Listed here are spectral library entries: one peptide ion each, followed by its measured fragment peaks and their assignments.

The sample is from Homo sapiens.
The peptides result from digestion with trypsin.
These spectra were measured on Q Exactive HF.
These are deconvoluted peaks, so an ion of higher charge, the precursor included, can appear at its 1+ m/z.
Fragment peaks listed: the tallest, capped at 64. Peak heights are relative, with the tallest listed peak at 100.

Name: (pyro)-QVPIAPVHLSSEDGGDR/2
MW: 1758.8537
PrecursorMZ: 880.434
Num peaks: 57
158.0927 2 y1-NH3
169.0975 3 AP internal
169.1330 5 VP-CO internal
173.1290 2
175.1189 15 y1
183.1135 2 a2
183.1488 33 PI-CO internal
197.1290 2 VP internal
205.0626 2
211.1439 10 PI internal
217.1647 8
217.1917 7
223.1560 2 HL-CO internal
225.1227 2
233.1634 3
251.1502 6 HL internal
282.1806 13 PIA internal
308.1598 30 b3
334.1869 7 PVH internal
360.1032 5
362.2617 2
378.2145 3
387.1614 2 y4-NH3
393.2485 23 a4
404.1870 30 y4
421.2436 25 b4
447.2721 3 PVHL internal
473.1841 2
478.2965 2
492.2814 14 b5
519.2140 5 y5
527.7228 2 y10-H2O^2+
560.2800 2
586.2717 3 y11^2+
615.3577 3 PIAPVH internal
648.2502 2 y6
670.3168 12 y13^2+
735.2858 7 y7
797.4694 3 a8
816.4268 2
822.3188 32 y8
825.4569 8 b8
935.4040 28 y9
1072.4661 61 y10
1094.4768 6
1171.5093 5
1172.5291 2
1181.5077 5
1183.4885 2
1250.5842 2 y12-H2O
1251.5623 3 y12-NH3
1268.2600 3
1268.5835 100 y12
1339.6191 14 y13
1452.6956 3 y14
1549.7583 17 y15
1759.8579 34 precursor
Chance of being right: 99%